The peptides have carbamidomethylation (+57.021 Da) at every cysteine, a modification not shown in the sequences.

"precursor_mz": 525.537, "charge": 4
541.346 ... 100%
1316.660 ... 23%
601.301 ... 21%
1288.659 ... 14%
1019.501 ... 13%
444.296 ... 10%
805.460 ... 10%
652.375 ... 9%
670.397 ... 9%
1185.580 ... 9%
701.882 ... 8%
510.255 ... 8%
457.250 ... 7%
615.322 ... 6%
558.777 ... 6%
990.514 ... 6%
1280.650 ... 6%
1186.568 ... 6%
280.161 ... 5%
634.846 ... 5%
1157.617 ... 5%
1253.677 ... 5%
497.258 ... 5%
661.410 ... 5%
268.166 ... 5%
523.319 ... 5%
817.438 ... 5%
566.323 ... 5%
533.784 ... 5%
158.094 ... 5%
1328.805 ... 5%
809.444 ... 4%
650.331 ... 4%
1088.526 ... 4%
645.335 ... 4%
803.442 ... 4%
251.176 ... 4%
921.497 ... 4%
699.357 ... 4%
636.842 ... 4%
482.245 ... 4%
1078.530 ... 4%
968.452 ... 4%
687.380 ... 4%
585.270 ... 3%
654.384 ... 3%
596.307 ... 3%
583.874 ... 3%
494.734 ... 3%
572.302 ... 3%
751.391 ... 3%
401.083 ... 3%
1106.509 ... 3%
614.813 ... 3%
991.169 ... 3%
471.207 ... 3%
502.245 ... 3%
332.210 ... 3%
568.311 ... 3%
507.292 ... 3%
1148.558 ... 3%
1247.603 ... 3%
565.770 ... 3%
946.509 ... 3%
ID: VTFHN(deam)KGAYPLSIEPIGVR - leaning, 80%
Identified fragments: 444.296: y4, 541.346: y5 +P, 670.397: y6 +E, 1019.501: b9, 510.255: b9^2, 558.777: b10^2 +P, 615.322: b11^2 +L, 1316.660: b12 +S, 158.094: y1-NH3, 652.375: y6-H2O, 650.331: b12-NH3^2, 268.166: int. PIG

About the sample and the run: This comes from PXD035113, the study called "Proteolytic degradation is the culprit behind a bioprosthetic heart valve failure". This one is from Homo sapiens. The digest was prepared with trypsin. The peptides were measured on maXis.